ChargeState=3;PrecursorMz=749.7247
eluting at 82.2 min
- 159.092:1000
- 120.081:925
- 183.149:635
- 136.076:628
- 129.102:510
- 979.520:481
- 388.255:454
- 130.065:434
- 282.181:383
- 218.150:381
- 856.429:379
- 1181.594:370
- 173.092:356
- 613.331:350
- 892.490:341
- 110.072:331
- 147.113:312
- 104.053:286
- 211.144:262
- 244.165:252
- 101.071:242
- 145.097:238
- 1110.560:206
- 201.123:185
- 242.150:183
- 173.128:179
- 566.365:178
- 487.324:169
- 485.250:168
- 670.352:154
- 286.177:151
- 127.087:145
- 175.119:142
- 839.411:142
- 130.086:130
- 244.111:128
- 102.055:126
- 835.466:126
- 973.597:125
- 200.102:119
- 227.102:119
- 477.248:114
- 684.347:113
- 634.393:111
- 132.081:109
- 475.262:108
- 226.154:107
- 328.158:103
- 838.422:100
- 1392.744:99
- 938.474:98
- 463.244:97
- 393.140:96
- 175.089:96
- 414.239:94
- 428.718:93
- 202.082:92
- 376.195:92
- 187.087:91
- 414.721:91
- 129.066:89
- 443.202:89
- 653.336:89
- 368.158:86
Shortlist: {"TAIQAQGWPIAMSGSNFVGIAK": "secure"}
Modified residues: none; Molecular formula: C101H159N27O29S; Calculated monoisotopic mass: 2246.1518 Da; Cleavages seen: 16 of 21; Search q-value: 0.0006; Measured neutral mass: 2246.152 Da; Order not shown by the fragments: T1-A2, A5-Q6, P9-I10, S15-N16, G19-I20
Peaks accounted for: immonium Q 101.071, immonium M 104.053, immonium F 120.081, y1-H2O 129.102, y1-NH3 130.086, a2 145.097, y1 147.113, immonium W 159.092, b2 173.092, int. PI-CO 183.149, int. QA 200.102, y2-NH3 201.123, int. SN 202.082, int. PI 211.144, y2 218.150, int. IQ 242.150, y5++ 244.165, int. PIA 282.181, b3 286.177, y4 388.255, b4 414.239, int. AQGW 443.202, y5 487.324, b6 613.331, y6 634.393, b7 670.352, y8 835.466, b8-H2O 838.422, b8-NH3 839.411, b8 856.429, y9 892.490, y10 979.520, y11 1110.560, y12 1181.594

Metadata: Origin (species): Drosophila melanogaster. Proteins were proteolysed with trypsin. These are HCD spectra acquired on Q Exactive.